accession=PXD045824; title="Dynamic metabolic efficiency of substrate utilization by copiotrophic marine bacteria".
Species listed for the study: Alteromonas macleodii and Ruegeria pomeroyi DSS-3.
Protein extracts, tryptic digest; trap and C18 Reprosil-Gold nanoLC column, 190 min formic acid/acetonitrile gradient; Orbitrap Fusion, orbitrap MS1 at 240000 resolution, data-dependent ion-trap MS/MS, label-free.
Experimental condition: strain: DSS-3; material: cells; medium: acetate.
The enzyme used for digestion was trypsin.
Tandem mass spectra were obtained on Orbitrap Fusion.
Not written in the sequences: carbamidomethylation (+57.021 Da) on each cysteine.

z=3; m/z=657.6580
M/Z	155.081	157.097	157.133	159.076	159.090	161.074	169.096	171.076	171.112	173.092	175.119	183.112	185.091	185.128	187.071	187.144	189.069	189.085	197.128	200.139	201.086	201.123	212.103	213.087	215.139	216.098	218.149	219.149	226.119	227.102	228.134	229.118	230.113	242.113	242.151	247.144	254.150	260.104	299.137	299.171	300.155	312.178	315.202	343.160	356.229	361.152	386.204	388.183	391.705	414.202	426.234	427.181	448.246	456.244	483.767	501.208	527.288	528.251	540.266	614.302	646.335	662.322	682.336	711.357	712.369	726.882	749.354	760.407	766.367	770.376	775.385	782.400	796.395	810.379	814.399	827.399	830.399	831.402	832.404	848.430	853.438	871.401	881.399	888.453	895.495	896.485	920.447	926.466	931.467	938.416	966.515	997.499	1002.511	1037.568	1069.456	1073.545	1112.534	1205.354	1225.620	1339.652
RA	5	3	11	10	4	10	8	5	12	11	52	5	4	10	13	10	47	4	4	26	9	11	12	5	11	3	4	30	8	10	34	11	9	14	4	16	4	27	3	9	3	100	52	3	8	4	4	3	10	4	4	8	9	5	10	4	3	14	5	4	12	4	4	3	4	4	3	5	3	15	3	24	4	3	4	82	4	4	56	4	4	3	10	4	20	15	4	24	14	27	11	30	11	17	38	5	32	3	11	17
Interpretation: MGATSALNLDAVGLETDHR
Match probability: 99%
Runners-up: none
PTMs: none | Chemical formula: C81H135N25O30S | Error: -0.3 ppm | Share of listed intensity explained: 44% | Protein: Soluble pyridine nucleotide transhydrogenase (sthA, Q5LLU3)
Explained peaks: [(161.074, "a(2)"), (175.119, "y(1)"), (189.069, "b(2)"), (212.103, "int. GAT-H2O"), (228.134, "int. AVG"), (230.113, "int. GAT"), (260.104, "b(3)"), (299.171, "int. ALN"), (300.155, "int. LDA"), (312.178, "y(2)"), (343.160, "int. NLD"), (361.152, "b(4)"), (386.204, "int. SALN"), (414.202, "y(7)++"), (456.244, "int. LNLD"), (501.208, "b(6)-H2O"), (528.251, "y(4)"), (614.302, "b(7)-H2O"), (726.882, "y(13)++"), (770.376, "y(6)"), (810.379, "y(7)-NH3"), (827.399, "y(7)"), (920.447, "y(18)++"), (926.466, "y(8)"), (997.499, "y(9)"), (1112.534, "y(10)"), (1225.620, "y(11)"), (1339.652, "y(12)")]
Looks chimeric with: KNIPEEALAAVGETTEPAK, charge 3, m/z 656.68; its peaks: y(2) 218.149, y(3) 315.202, b(3) 356.229, y(6) 646.335, y(7) 775.385, b(7) 782.400, y(8) 832.404, y(9) 931.467, y(10) 1002.511, y(11) 1073.545